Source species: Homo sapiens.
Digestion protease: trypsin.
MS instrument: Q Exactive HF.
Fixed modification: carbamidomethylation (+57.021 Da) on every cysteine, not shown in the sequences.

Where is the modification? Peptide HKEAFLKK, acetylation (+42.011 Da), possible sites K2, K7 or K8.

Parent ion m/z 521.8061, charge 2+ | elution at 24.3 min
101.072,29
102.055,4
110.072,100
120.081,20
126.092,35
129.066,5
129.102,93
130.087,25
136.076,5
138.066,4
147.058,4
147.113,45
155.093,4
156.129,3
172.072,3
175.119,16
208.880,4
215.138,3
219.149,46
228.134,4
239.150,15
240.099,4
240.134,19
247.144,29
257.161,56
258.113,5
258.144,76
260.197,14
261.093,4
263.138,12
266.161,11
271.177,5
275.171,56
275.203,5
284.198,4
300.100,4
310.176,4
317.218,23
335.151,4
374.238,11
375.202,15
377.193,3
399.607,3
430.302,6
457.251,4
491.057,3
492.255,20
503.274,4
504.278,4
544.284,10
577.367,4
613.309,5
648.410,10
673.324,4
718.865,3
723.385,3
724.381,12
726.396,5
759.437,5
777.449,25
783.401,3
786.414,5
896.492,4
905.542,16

The site turns out to be K7: HKEAFLK(ac)K. Fits K7, not K8: y1 at 147.113 and b7 at 896.492. Judged by b2 at 266.161, y2 at 317.218 and y6 at 777.449, the fit is to K7 and not to K2.

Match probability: 90%
Explained peaks: Imm-H 110.072; y1-H2O 129.102; y1 147.113; Imm-K(ac)-NH3 126.092; y1-NH3 130.087; y6 777.449; y2 317.218; Imm-F 120.081; y7 905.542; b2 266.161; y5 648.410; y3 430.302; y6-H2O 759.437; b5 613.309; b6 726.396; Imm-E 102.055; b7 896.492; y4 577.367; b3-H2O 377.193